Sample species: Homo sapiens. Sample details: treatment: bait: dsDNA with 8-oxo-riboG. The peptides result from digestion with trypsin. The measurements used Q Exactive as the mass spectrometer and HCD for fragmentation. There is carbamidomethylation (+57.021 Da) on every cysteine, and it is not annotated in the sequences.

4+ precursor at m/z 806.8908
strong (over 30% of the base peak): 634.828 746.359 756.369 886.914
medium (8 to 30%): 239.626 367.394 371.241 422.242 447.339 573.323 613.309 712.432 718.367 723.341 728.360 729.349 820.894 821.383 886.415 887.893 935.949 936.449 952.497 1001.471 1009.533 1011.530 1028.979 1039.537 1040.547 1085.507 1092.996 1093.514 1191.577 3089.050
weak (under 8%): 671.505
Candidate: RPQYSNPPVQ[+0.9840]GEVMEGADNQGAGEQGRPVR 55% or RPQYSNPPVQGEVMEGADNQGAGEQGRPVR isolated at M+1 35%
Either deamidation, or the instrument picked a heavier isotope.
Protein: Y-box-binding protein 1 (YBX1, P67809)
Identified fragments (first sequence):
y3	371.241
b11++	613.309
y12++	634.828
y6	712.432
a6	718.367
b6-H2O	728.360
y21+++	729.349
b6	746.359
y15++	756.369
y16++	820.894
y17++	886.415
y17++ iso1	886.914
y18++	935.949
y18++ iso1	936.449
y9-NH3	952.497
y10-NH3	1009.533
y20++	1028.979
b9	1039.537
b9 iso1	1040.547
y21++	1093.514
y23++	1191.577